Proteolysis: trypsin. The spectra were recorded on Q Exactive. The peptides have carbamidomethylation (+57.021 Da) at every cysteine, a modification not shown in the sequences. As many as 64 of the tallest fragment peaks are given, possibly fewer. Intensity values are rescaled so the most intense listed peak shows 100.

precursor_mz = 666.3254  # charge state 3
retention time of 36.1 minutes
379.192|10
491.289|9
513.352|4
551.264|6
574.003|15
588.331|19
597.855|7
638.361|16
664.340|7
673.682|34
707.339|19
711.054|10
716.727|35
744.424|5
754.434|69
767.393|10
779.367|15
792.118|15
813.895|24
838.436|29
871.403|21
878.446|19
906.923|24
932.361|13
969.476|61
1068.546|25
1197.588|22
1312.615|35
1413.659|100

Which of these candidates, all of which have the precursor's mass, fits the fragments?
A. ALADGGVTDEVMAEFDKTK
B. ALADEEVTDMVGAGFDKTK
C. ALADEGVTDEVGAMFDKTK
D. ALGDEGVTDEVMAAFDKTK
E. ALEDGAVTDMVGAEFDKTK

A, that is, ALADGGVTDEVMAEFDKTK.

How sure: confident, 99%
Matched peaks:
- y(4), 491.289
- y(5), 638.361
- y(6), 767.393
- y(7), 838.436
- y(8), 969.476
- y(9), 1068.546
- y(10), 1197.588
- y(11), 1312.615
- y(12), 1413.659
- y(12)(2+), 707.339
- y(15)(2+), 813.895
- y(16)(2+), 871.403
- y(17)(2+), 906.923